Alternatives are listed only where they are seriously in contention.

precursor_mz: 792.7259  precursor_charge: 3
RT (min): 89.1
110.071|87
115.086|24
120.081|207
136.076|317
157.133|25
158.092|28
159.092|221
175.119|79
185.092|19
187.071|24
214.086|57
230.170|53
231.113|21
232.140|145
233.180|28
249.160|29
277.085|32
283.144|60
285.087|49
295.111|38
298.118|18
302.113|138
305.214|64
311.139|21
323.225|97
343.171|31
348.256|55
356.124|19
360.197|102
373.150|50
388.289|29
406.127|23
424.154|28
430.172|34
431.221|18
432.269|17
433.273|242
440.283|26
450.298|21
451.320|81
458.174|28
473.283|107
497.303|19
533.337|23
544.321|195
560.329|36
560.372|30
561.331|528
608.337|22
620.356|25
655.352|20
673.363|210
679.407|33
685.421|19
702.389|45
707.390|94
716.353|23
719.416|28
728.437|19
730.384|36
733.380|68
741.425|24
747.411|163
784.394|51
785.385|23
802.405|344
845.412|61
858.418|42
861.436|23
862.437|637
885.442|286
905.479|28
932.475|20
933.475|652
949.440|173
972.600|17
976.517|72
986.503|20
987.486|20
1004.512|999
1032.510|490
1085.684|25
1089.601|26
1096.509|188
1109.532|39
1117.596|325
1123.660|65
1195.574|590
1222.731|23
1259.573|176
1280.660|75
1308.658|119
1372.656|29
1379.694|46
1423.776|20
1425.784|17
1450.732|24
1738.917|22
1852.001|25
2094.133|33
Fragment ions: 175.119 y1+ +R, 232.140 y2+ +G, 360.197 y3+ +Q, 473.283 y4+ +L, 544.321 y5+ +A, 673.363 y6+ +E, 802.405 y7+ +E, 949.440 y8+ +M(ox), 1096.509 y9+ +F, 1259.573 y10+ +Y, 1372.656 y11+ +I, 433.273 b1+ +(tmtpro)-Q, 561.331 b2+ +Q, 747.411 b3+ +W, 862.437 b4+ +D, 933.475 b5+ +A, 1004.512 b6+ +A, 1117.596 b7+ +I, 1280.660 b8+ +Y, 158.092 y1-NH3+, 343.171 y3-NH3+, 655.352 y6-H2O+, 784.394 y7-H2O+, 785.385 y7-NH3+, 885.442 y8-CH4SO+, 1032.510 y9-CH4SO+, 1195.574 y10-CH4SO+, 1308.658 y11-CH4SO+, 1379.694 y12-CH4SO+, 1450.732 y13-CH4SO+, 730.384 b3-NH3+, 845.412 b4-NH3+, 986.503 b6-H2O+, 987.486 b6-NH3+, 533.337 a2+, 719.416 a3+, 905.479 a5+, 976.517 a6+, 1089.601 a7+, 187.071 internal DA, 277.085 internal M(ox)E, 283.144 internal YF-CO, 295.111 internal FM(ox), 302.113 internal WD, 311.139 internal YF, 373.150 internal WDA, 406.127 internal M(ox)EE, 424.154 internal FM(ox)E, 430.172 internal QWD, 458.174 internal YFM(ox), 120.081 immonium F, 136.076 immonium Y, 159.092 immonium W, 305.214 tag ion
Possible sequences:
1. (tmtpro)-QQWDAAIYFM(ox)EEALQGR (0.99)
Modified residues: a TMTpro tag on the N-terminus and oxidation on M10; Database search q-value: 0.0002; Protein: Dynamin-like GTPase OPA1, mitochondrial (Opa1, Q2TA68); Species: Rattus norvegicus; Residues the ladder does not order: none

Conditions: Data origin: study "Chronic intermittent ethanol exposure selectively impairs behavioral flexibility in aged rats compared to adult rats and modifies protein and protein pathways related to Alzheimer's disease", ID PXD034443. The sample analysed here came from Rattus norvegicus. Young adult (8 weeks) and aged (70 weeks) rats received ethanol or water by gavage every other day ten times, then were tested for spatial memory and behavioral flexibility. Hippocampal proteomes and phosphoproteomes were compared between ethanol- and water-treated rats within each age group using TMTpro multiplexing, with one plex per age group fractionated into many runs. Experimental condition: material: hippocampus; time: aged (70 weeks old at start); tmt mix: ethanol gavage and water gavage rats; fraction: 21. Digested with trypsin. Instrument for these spectra: Q Exactive HF.